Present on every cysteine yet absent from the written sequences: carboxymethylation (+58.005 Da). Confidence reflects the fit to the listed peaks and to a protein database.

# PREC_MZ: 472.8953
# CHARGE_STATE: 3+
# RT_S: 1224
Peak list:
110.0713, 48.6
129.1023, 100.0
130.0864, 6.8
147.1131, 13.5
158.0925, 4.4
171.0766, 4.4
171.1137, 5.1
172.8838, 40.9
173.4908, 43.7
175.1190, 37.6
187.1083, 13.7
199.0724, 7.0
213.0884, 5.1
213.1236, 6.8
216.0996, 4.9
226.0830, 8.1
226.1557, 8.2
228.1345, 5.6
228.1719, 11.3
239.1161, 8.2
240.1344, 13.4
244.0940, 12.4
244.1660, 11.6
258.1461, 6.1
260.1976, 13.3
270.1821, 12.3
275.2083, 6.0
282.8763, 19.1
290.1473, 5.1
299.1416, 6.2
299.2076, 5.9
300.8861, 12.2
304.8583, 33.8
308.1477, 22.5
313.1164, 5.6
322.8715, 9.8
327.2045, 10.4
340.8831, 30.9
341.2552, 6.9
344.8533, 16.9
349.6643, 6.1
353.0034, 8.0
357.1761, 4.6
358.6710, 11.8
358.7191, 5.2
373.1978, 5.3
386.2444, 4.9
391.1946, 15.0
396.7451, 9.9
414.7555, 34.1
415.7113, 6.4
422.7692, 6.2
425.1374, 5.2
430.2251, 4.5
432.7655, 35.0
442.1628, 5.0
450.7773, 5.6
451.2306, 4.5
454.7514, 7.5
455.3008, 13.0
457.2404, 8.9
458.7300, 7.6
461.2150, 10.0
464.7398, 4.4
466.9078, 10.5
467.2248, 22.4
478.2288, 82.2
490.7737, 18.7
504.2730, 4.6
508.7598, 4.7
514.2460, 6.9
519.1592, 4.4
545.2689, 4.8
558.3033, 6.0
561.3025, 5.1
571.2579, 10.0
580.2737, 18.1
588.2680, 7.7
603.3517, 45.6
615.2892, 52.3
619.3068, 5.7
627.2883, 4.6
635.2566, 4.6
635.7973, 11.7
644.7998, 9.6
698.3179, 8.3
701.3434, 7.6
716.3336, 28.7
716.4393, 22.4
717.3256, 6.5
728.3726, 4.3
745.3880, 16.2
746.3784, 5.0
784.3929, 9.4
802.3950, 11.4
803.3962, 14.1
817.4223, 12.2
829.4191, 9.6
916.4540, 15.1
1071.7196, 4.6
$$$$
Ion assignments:
175.1190 y1 +R
290.1473 y2 +D
391.1946 y3 +T
478.2288 y4 +S
615.2892 y5 +H
308.1477 y5 2+
716.3336 y6 +T
358.6710 y6 2+
829.4191 y7 +L
916.4540 y8 +S
458.7300 y8 2+
580.2737 y10 2+ +NE
644.7998 y11 2+ +E
258.1461 b2 +KE
588.2680 b5 +NES
701.3434 b6 +L
802.3950 b7 +T
158.0925 y1-NH3
299.1416 y5-H2O 2+
698.3179 y6-H2O
349.6643 y6-H2O 2+
514.2460 y9-H2O 2+
635.7973 y11-H2O 2+
240.1344 b2-H2O
784.3929 b7-H2O
467.2248 precursor-NH3 3+
110.0713 immonium H
Call: KENESLTHSTDR (0.99)
Modified residues: none
Chemical formula: C56H93N19O24
Calculated monoisotopic mass: 1415.6641 Da
Bonds covered: 10 of 11
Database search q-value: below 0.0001
Protein: Palladin (PALLD, Q8WX93)
Organism: Homo sapiens
Precursor neutral mass: 1415.664 Da

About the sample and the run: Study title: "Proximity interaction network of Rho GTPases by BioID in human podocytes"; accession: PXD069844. Sample source (organism): Homo sapiens. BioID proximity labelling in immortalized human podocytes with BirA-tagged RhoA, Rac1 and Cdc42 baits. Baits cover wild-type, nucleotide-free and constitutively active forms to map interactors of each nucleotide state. Experimental condition: material: immortalized podocytes, streptavidin pulldown; treatment: BioID bait Cdc42; genotype: wild type. Digestion of the proteins employed trypsin. Instrument | Orbitrap Fusion.